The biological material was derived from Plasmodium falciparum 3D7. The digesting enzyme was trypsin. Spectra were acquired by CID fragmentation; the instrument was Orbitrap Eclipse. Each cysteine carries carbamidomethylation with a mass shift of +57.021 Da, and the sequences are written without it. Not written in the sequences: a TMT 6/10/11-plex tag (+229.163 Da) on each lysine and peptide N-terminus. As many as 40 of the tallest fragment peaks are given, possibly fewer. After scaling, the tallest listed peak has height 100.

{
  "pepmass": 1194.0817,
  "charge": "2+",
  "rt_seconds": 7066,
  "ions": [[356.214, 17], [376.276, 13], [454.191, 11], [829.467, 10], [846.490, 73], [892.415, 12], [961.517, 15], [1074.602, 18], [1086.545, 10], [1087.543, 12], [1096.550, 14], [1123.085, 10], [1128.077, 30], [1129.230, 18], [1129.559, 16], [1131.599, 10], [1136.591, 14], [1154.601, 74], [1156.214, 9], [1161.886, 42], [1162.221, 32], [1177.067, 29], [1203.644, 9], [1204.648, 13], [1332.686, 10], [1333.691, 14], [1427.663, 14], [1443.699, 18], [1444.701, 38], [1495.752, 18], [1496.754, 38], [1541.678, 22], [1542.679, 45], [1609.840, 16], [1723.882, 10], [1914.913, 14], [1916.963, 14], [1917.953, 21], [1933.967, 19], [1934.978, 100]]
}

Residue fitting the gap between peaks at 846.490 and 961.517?
A gap of 115.027 fits aspartate (D), residue mass 115.027.

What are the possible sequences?
GS(ph)PNNIYEELDNNLEK [99%]

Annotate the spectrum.
ion	m/z
b2-H3PO4	356.214
y1	376.276
b2	454.191
y5-NH3	829.467
y5	846.490
b6	892.415
y6	961.517
y7	1074.602
b8-H3PO4	1086.545
b8-H3PO4 isotope	1087.543
y8	1203.644
y8 isotope	1204.648
y9	1332.686
y9 isotope	1333.691
b11-H3PO4	1443.699
y10	1495.752
b11	1541.678
y14-NH3	1916.963
y14-NH3 isotope	1917.953
y14	1933.967

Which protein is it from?
GRIP and coiled-coil domain-containing protein (PF3D7_0305200, O97237), residues 123 to 138.

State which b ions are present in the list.
b2, b6 and b11.

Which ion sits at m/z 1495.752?
The signal at m/z 1495.752 corresponds to y10, namely the last 10 residues (YEELDNNLEK), charge 1+.

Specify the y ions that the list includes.
y1, y5, y6, y7, y8, y9, y10 and y14.